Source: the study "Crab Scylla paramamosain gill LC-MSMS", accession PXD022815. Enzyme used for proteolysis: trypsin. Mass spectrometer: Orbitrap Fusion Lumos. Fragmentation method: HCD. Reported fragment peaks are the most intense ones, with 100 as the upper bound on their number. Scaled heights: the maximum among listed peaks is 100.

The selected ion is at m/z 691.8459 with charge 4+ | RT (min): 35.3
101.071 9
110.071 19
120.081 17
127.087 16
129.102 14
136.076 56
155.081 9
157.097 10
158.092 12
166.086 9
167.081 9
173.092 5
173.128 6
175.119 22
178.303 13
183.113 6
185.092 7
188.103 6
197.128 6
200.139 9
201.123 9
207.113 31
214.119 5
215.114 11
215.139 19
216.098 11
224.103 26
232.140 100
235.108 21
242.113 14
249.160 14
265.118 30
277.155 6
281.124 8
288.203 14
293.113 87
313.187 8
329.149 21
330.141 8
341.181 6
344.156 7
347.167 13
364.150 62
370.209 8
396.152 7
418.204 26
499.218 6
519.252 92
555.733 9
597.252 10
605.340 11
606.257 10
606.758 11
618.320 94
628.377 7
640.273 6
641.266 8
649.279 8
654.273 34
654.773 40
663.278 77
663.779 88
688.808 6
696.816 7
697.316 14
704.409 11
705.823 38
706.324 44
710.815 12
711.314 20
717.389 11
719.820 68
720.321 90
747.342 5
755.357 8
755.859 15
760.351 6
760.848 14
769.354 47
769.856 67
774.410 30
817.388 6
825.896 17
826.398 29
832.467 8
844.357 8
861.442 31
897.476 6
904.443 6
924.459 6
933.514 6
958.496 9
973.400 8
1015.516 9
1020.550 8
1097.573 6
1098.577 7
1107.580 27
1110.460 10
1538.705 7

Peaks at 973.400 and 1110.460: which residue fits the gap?
The difference is 137.060, which corresponds to histidine (H), residue mass 137.059.

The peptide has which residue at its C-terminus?
Arginine [R].

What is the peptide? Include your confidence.
NTQFTHDEHTNIVLVGPSGVVTADGR, confident

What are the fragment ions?
y1	175.119
y2	232.140
y3	347.167
y4	418.204
y5	519.252
y6	618.320
y7	717.389
y8	774.410
y9	861.442
y10	958.496
y11	1015.516
b2	216.098
b3	344.156
b7	844.357
b8	973.400
b9	1110.460
b9 2+	555.733
b10 2+	606.257
b11 2+	663.278
b12 2+	719.820
b13 2+	769.354
b14 2+	825.896
y1-NH3	158.092
y2-NH3	215.114
y3-NH3	330.141
b6-H2O	711.314
b10-H2O 2+	597.252
b11-H2O 2+	654.273
b12-H2O 2+	710.815
b13-H2O 2+	760.351
b13-NH3 2+	760.848
b14-NH3 2+	817.388
a2	188.103
int(GP-CO)	127.087
int(VG-CO)	129.102
int(GP)	155.081
int(VG)	157.097
int(PS-H2O)	167.081
int(TA)	173.092
int(VT-CO)	173.128
int(VT-H2O)	183.113
int(PS)	185.092
int(VT)	201.123
int(GPS-H2O)	224.103
int(GPS)	242.113
int(VGPS)	341.181
imm Q	101.071
imm H	110.071
imm F	120.081
b10 2+ isotope	606.758
b11-H2O 2+ isotope	654.773
b11 2+ isotope	663.779
b12 2+ isotope	720.321
b13 2+ isotope	769.856
b14 2+ isotope	826.398

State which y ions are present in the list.
y1, y2, y3, y4, y5, y6, y7, y8, y9, y10 and y11.

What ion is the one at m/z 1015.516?
Assignment for m/z 1015.516: y11, i.e. the last 11 residues (GPSGVVTADGR), charge 1+.

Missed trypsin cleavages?
None.

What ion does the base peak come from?
Ion: y2. m/z: 232.140. Corresponds to the last 2 residues (GR), charge 1+.